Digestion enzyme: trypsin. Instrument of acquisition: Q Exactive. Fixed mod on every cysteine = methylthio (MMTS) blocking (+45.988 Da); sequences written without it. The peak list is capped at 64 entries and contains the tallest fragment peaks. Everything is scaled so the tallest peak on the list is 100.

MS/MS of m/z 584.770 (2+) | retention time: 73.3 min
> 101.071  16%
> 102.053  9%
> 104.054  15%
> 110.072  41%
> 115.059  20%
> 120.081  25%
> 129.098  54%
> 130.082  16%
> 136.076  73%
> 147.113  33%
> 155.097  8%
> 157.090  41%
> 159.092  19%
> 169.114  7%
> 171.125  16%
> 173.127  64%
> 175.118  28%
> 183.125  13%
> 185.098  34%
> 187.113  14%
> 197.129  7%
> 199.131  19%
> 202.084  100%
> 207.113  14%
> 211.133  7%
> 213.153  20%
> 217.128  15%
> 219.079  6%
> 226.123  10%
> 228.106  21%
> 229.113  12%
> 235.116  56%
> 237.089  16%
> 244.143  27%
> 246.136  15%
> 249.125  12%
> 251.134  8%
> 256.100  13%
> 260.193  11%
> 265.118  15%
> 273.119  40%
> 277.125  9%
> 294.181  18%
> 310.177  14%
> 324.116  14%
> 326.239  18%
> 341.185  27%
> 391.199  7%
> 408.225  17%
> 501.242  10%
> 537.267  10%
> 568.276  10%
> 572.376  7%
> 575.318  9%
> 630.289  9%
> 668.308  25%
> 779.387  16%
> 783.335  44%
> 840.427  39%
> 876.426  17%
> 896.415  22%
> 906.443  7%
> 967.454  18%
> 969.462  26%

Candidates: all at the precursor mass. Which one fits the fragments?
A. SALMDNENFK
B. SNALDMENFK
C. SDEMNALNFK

Best fit: B
Matched ions (b and y): 4 for A, 10 for B and 3 for C.

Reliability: high
Labelled peaks: 104.054 -> imm. M; 120.081 -> imm. F; 147.113 -> y1; 202.084 -> b2; 273.119 -> b3; 294.181 -> y2; 391.199 -> y3-17; 408.225 -> y3; 537.267 -> y4; 668.308 -> y5; 783.335 -> y6; 896.415 -> y7; 967.454 -> y8